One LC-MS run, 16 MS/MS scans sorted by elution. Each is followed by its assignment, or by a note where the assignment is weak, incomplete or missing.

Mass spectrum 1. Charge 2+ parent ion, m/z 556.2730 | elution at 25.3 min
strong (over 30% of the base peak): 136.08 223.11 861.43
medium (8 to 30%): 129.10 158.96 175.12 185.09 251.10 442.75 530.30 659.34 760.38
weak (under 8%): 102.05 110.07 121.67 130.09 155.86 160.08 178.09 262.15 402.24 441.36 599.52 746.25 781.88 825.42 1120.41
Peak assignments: {"imm. E": 102.05, "imm. Y": 136.08, "y1": 175.12, "a2": 223.11, "b2": 251.10, "y4": 402.24, "y5": 530.30, "y6": 659.34, "y7": 760.38, "y8": 861.43}
Matches: {"SYTTEQGAVR": "secure"}
Calculated monoisotopic mass: 1110.5306 Da | Residues the ladder does not order: S1-Y2, G7-V9

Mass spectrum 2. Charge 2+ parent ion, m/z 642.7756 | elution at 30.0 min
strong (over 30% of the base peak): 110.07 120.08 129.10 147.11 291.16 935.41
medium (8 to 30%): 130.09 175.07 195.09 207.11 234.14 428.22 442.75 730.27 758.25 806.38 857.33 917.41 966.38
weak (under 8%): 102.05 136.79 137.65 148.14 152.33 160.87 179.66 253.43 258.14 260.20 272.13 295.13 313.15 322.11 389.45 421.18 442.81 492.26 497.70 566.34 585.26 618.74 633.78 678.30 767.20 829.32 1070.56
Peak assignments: {"imm. E": 102.05, "imm. H": 110.07, "imm. F": 120.08, "y1-H2O": 129.10, "y1-NH3": 130.09, "y1": 147.11, "a2": 175.07, "int HG": 195.09, "y2": 234.14, "y3": 291.16, "y4": 428.22, "b8^2": 497.70, "y10^2": 585.26, "precursor-H2O^2": 633.78, "a6": 730.27, "b6": 758.25, "y7": 806.38, "a7": 829.32, "b7": 857.33, "y8-H2O": 917.41, "y8": 935.41}
Matches: {"DSFEQEVHGSK with a sodium ion in place of a proton (+21.982 Da); the site is not settled": "probable"}

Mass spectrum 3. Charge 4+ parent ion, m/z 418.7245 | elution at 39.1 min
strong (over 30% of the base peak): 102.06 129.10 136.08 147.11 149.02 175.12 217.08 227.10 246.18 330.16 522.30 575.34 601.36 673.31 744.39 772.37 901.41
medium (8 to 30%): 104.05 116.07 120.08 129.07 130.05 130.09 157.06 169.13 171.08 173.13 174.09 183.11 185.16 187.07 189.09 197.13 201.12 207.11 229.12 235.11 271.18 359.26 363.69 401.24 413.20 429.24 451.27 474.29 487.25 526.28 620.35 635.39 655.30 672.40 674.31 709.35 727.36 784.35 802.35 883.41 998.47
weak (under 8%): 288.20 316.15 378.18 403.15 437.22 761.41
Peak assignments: {"imm. E": 102.06, "b2^2": 129.10, "y1-NH3": 130.09, "y1": 147.11, "y2": 246.18, "int VTD": 316.15, "int TDL": 330.16, "y3": 359.26, "b7-NH3^2": 378.18, "int PVTD": 413.20, "int VTDL": 429.24, "y4": 474.29, "b4": 487.25, "y5": 575.34, "b6-H2O": 655.30, "b6": 673.31, "b8-H2O": 883.41, "b8": 901.41, "b9": 998.47}
Matches: {"KKDN[+0.9840]GEVEPVTDLVK": "probable"}
Calculated monoisotopic mass: 1670.8727 Da | Residues the ladder does not order: D3-N4, G5-E6, V7-E8

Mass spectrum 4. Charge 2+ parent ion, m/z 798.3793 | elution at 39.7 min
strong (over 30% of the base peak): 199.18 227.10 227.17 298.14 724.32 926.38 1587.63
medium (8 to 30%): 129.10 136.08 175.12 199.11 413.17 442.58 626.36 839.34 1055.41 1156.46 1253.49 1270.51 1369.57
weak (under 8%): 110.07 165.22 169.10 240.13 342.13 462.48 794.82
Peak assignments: {"imm. Y": 136.08, "y1": 175.12, "a2": 199.18, "b2": 227.17, "y5": 724.32, "y6": 839.34, "y7": 926.38, "y8": 1055.41, "y9": 1156.46, "y10-NH3": 1253.49, "y10": 1270.51, "y11": 1369.57}
Matches: {"ILVNTESN[+0.9840]EYQER": "secure"}
Calculated monoisotopic mass: 1594.7475 Da | Residues the ladder does not order: E9-E12

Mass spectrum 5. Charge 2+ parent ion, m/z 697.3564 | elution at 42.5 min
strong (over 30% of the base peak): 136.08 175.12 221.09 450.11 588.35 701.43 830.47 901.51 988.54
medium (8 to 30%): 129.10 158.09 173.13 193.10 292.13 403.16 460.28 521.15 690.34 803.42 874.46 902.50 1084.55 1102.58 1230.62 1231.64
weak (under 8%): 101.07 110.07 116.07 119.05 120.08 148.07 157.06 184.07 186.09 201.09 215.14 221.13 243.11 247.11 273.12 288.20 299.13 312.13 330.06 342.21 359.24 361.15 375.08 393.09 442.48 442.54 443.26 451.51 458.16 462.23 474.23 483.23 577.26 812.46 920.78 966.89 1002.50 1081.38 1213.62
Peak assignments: {"imm. Q": 101.07, "imm. Y": 136.08, "y1-NH3": 158.09, "y1": 175.12, "int AN": 186.09, "a2": 193.10, "int AE": 201.09, "b2": 221.09, "int GAN": 243.11, "int ANS": 273.12, "y2": 288.20, "b3": 292.13, "y3-NH3": 342.21, "y3": 359.24, "y4-NH3": 443.26, "y4": 460.28, "y5": 588.35, "y6": 701.43, "y7-H2O": 812.46, "y7": 830.47, "y8": 901.51, "y9": 988.54, "y10": 1102.58, "y12-NH3": 1213.62}
Matches: {"YGANSAELQTAIR": "secure"}
Calculated monoisotopic mass: 1392.6997 Da | Residues the ladder does not order: Y1-G2

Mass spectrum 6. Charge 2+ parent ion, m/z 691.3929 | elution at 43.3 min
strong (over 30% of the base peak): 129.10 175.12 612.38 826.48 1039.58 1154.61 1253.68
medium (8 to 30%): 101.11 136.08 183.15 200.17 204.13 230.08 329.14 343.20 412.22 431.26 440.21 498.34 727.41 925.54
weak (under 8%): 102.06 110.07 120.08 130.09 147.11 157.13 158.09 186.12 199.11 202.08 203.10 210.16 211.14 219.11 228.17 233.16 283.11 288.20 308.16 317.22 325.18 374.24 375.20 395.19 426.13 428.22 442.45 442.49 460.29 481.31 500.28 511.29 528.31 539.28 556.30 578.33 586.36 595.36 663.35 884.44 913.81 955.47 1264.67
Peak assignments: {"a1": 101.11, "y1-NH3": 158.09, "y1": 175.12, "a2": 200.17, "int DN-CO": 202.08, "b2-H2O": 210.16, "b2-NH3": 211.14, "b2": 228.17, "int DN": 230.08, "y2": 288.20, "b3-H2O": 325.18, "int VDN": 329.14, "b3": 343.20, "int VDNV": 428.22, "b4-NH3": 440.21, "y4-NH3": 481.31, "y4": 498.34, "y9-H2O^2": 511.29, "a5": 528.31, "b5-NH3": 539.28, "b5": 556.30, "y5-NH3": 595.36, "y5": 612.38, "y6": 727.41, "y7": 826.48, "b8": 884.44, "y8": 925.54, "y9": 1039.58, "y10": 1154.61, "y11": 1253.68}
Matches: {"KVDNVVDNPILR": "secure"}
Calculated monoisotopic mass: 1380.7725 Da | Residues the ladder does not order: P9-I10

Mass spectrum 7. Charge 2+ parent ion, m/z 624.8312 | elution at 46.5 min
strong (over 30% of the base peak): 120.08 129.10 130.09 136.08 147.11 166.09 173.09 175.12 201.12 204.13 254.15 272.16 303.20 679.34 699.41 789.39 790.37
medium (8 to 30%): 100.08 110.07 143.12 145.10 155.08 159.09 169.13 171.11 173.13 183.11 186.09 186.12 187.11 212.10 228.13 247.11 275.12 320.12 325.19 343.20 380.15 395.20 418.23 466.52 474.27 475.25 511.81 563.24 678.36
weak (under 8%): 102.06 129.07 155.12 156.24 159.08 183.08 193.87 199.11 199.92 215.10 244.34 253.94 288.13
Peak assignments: {"imm. F": 120.08, "y1-H2O": 129.10, "y1-NH3": 130.09, "int VA-CO": 143.12, "a2": 145.10, "y1": 147.11, "b2-H2O": 155.08, "int VA": 171.11, "b2": 173.09, "int TV-CO": 173.13, "int TV-H2O": 183.11, "int QG": 186.09, "y2-H2O": 186.12, "y2-NH3": 187.11, "int TV": 201.12, "y2": 204.13, "int N[+0.9840]V": 215.10, "int VQ": 228.13, "b3-H2O": 254.15, "b3": 272.16, "y3": 303.20, "int FGN[+0.9840]": 320.12, "b4-H2O": 325.19, "b4": 343.20, "y4": 418.23, "y5": 475.25, "y7": 679.34, "y8-NH3": 790.37}
Matches: {"ATVAVQGFGN[+0.9840]VGK": "secure"}
Calculated monoisotopic mass: 1247.6510 Da | Residues the ladder does not order: A1-T2, V5-Q6, G7-F8

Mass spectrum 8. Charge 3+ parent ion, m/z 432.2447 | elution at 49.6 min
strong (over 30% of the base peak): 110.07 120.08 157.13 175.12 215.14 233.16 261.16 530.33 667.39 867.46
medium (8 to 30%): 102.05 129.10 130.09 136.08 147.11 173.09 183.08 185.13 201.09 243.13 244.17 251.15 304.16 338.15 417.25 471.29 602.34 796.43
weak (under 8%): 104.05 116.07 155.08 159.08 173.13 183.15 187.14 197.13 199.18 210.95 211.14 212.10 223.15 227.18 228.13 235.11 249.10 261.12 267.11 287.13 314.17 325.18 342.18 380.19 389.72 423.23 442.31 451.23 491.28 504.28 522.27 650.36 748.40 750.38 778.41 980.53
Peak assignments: {"imm. E": 102.05, "imm. H": 110.07, "int AI-CO": 157.13, "int EA-CO": 173.09, "y1": 175.12, "int EA-H2O": 183.08, "int AI": 185.13, "int LL-CO": 199.18, "int EA": 201.09, "a2": 215.14, "int HL-CO": 223.15, "int LL": 227.18, "b2": 243.13, "int EH-H2O": 249.10, "int HL": 251.15, "int EH": 267.11, "y2-NH3": 287.13, "y2": 304.16, "b3": 314.17, "int AEH": 338.15, "int EHL": 380.19, "y6-H2O^2": 389.72, "y3": 417.25, "int IAEH": 451.23, "y4": 530.33, "y5-NH3": 650.36, "y5": 667.39, "y6-H2O": 778.41, "y6": 796.43, "y7": 867.46, "y8": 980.53}
Matches: {"IEAIAEHLLER picked at isotope +1": "secure"}
Calculated monoisotopic mass: 1292.7089 Da | Residues the ladder does not order: I1-E2

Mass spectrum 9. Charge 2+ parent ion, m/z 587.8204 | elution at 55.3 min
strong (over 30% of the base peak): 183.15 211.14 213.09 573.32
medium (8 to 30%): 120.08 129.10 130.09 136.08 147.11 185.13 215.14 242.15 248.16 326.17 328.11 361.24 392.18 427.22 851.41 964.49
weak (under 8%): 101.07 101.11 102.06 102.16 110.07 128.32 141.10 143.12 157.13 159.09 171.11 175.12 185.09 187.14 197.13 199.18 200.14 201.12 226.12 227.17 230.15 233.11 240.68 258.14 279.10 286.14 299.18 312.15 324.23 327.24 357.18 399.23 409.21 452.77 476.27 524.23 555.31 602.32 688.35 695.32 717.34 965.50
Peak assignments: {"imm. K": 101.11, "y1-H2O": 129.10, "y1-NH3": 130.09, "imm. Y": 136.08, "y1": 147.11, "a2": 183.15, "int DP-CO": 185.09, "int LT-CO": 187.14, "int LT-H2O": 197.13, "int LL-CO": 199.18, "b2": 211.14, "int DP": 213.09, "int LT": 215.14, "int LL": 227.17, "y2-H2O": 230.15, "y2": 248.16, "int YD": 279.10, "b3": 324.23, "int PDL": 326.17, "int DPD": 328.11, "y3": 361.24, "int LYD": 392.18, "int PDLT": 427.22, "y4": 476.27, "y5-H2O": 555.31, "y5": 573.32, "b5": 602.32, "y6": 688.35, "y7": 851.41, "y8": 964.49}
Matches: {"PLLYDPDLTK": "secure"}
Calculated monoisotopic mass: 1173.6281 Da | Residues the ladder does not order: P1-L2

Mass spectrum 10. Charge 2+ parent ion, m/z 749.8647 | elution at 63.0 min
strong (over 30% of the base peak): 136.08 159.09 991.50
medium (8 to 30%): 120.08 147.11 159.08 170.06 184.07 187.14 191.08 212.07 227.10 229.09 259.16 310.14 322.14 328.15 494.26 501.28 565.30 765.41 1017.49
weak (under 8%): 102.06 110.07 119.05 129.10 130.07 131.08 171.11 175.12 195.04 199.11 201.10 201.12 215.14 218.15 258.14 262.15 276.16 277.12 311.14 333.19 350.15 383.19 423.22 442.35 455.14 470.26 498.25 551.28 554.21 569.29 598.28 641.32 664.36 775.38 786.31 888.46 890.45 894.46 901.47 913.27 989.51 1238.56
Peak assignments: {"imm. E": 102.06, "imm. F": 120.08, "y1-H2O": 129.10, "a2": 131.08, "imm. Y": 136.08, "y1": 147.11, "b2": 159.08, "imm. W": 159.09, "int VA": 171.11, "int PE-CO": 199.11, "int TV": 201.12, "int PE": 227.10, "y2-H2O": 258.14, "y2": 276.16, "int FE": 277.12, "b3": 322.14, "int YW": 350.15, "y3": 423.22, "y4": 494.26, "int PETVA": 498.25, "y5": 565.30, "int PETVAA": 569.29, "y6": 664.36, "y7": 765.41, "y8": 894.46, "y9": 991.50}
Matches: {"SAYWPETVAAFEK": "secure"}
Calculated monoisotopic mass: 1497.7140 Da | Residues the ladder does not order: S1-A2

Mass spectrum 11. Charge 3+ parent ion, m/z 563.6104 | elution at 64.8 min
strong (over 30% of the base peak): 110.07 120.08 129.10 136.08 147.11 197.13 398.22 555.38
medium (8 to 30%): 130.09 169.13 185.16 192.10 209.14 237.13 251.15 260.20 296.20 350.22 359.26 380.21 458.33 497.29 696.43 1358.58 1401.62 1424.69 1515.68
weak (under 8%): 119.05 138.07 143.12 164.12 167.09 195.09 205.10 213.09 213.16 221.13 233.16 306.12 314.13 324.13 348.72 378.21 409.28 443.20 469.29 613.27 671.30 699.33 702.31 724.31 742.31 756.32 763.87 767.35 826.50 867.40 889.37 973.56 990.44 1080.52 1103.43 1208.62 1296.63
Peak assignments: none made
Matches: unidentified

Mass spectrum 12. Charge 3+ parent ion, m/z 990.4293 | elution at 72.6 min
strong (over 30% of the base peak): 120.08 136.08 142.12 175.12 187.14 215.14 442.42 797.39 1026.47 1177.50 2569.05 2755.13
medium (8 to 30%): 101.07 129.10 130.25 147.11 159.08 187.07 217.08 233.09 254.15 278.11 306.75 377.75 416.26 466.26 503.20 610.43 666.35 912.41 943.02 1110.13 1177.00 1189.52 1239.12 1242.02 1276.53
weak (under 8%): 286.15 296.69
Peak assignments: {"imm. Q": 101.07, "imm. F": 120.08, "imm. Y": 136.08, "int TG": 159.08, "y1": 175.12, "int GE": 187.07, "a2": 187.14, "b2": 215.14, "int ES": 217.08, "b3-H2O": 254.15, "int YN": 278.11, "y2-NH3": 286.15, "y3": 416.26, "y5": 666.35, "y6": 797.39, "y7": 912.41, "y8": 1026.47, "y20^2": 1177.00, "y9": 1189.52, "y22-NH3^2": 1276.53, "y22": 2569.05, "y24": 2755.13}
Matches: {"ITGESEGTESFLGTDFSYNDMSYLQR, carrying a sodium ion in place of a proton (+21.982 Da) at an undetermined site": "uncertain"}

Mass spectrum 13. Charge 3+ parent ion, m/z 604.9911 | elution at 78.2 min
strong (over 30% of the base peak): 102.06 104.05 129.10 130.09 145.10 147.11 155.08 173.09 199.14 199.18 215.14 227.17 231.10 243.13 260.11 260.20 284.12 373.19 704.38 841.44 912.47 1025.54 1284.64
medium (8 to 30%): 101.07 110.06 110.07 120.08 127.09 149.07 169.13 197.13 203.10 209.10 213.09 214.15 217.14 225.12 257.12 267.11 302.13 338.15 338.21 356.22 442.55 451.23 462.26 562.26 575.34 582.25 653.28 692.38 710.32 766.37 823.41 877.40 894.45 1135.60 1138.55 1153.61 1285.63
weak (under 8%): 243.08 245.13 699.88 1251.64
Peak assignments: {"imm. Q": 101.07, "imm. E": 102.06, "imm. M": 104.05, "imm. H": 110.07, "y1-H2O": 129.10, "y1-NH3": 130.09, "a2": 145.10, "y1": 147.11, "b2-H2O": 155.08, "b2": 173.09, "int LL-CO": 199.18, "int TE-CO": 203.10, "int AH": 209.10, "int TE-H2O": 213.09, "int EL-CO": 215.14, "int LM-CO": 217.14, "int EL-H2O": 225.12, "int LL": 227.17, "int TE": 231.10, "int EL": 243.13, "int LM": 245.13, "int MQ": 260.11, "y2": 260.20, "int HE": 267.11, "b3-H2O": 284.12, "b3": 302.13, "int AHE": 338.15, "int ELL-H2O": 338.21, "int ELL": 356.22, "int LMQ": 373.19, "int IAHE": 451.23, "y4": 462.26, "y5": 575.34, "y6": 704.38, "y7": 841.44, "y8": 912.47, "y10-H2O": 1135.60, "y10": 1153.61, "y11": 1284.64}
Matches: {"ATELLMQIAHEISDLK picked at isotope +1": "secure"}
Calculated monoisotopic mass: 1810.9499 Da | Residues the ladder does not order: A1-T2, Q7-I8, S13-D14

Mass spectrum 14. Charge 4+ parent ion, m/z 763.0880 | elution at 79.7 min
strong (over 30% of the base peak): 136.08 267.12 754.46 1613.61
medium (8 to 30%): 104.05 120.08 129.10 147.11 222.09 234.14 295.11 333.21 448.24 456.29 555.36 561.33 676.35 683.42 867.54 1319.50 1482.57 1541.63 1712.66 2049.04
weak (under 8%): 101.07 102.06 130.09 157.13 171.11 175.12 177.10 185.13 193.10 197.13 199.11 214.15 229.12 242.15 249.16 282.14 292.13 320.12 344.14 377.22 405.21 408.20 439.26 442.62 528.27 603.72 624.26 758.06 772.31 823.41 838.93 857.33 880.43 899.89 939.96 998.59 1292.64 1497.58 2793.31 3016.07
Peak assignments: {"imm. E": 102.06, "imm. M": 104.05, "imm. F": 120.08, "y1-H2O": 129.10, "y1-NH3": 130.09, "imm. Y": 136.08, "y1": 147.11, "int LA-CO": 157.13, "int PT-CO": 171.11, "int LA": 185.13, "int PT": 199.11, "int DL": 229.12, "y2": 234.14, "int LAG": 242.15, "a2": 267.12, "int AGY": 292.13, "b2": 295.11, "int GFD": 320.12, "y3": 333.21, "int DLD": 344.14, "int YLAG": 405.21, "b3": 408.20, "y4": 448.24, "y5": 561.33, "y6": 676.35, "y7": 823.41, "y8": 880.43, "y16-NH3^2": 899.89, "b14": 1613.61}
Matches: {"MYLAGYYPTSSPEDVLENTGFDLDVSK with a calcium ion in place of two protons (+37.947 Da); the site is not settled": "uncertain"}

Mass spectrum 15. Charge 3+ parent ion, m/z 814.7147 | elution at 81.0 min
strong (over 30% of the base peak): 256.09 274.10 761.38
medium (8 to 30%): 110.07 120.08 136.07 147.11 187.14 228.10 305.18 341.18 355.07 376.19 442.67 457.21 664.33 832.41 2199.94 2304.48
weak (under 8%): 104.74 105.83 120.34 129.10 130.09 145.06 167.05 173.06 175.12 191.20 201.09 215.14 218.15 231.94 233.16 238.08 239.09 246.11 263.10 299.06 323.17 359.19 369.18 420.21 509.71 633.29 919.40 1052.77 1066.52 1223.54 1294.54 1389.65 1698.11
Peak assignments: {"imm. H": 110.07, "imm. F": 120.08, "y1-H2O": 129.10, "y1-NH3": 130.09, "imm. Y": 136.07, "a2": 145.06, "y1": 147.11, "b2": 173.06, "int TI-CO": 187.14, "int AE": 201.09, "int TI": 215.14, "y2": 218.15, "a3": 246.11, "b3-H2O": 256.09, "int FD": 263.10, "b3": 274.10, "y3": 305.18, "b4-H2O": 369.18, "int IFD": 376.19, "y4": 420.21, "int PPFD": 457.21, "y6": 664.33, "y7": 761.38, "y8": 832.41, "y10": 1066.52}
Matches: {"N[+0.9840]GTIFDLAEFEHAYAPPFDSAK picked at isotope +1": "probable"}
Calculated monoisotopic mass: 2440.1223 Da | Residues the ladder does not order: N1-G2, I4-H12, A13-Y14, P17-F18

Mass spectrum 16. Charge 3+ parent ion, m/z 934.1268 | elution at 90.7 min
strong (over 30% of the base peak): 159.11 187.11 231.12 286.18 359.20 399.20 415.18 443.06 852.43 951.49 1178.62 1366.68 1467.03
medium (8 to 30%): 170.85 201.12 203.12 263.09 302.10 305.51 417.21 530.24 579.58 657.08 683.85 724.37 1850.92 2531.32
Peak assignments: {"a2": 159.11, "b2": 187.11, "int VM-CO": 203.12, "int VM": 231.12, "int MM": 263.09, "b3": 286.18, "int GED": 302.10, "y3": 359.20, "b4-H2O": 399.20, "int LGED": 415.18, "b4": 417.21, "b5-H2O": 530.24, "y13^2": 683.85, "y6": 724.37, "y8": 852.43, "y9": 951.49, "y11": 1178.62, "y13": 1366.68}
Matches: {"SVVMMVLGEDIMQGMNIVGAHIDSPR picked at isotope +1": "probable"}
Calculated monoisotopic mass: 2798.3587 Da | Residues the ladder does not order: S1-V2, M5-Q13, G14-M15, N16-I17, G19-A20, H21-D23, S24-R26

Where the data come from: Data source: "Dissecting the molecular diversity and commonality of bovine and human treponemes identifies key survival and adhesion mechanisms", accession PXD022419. Recorded for this sample: material: cell pellet. Peptides were produced with trypsin as the protease. Analysis was carried out on Q Exactive.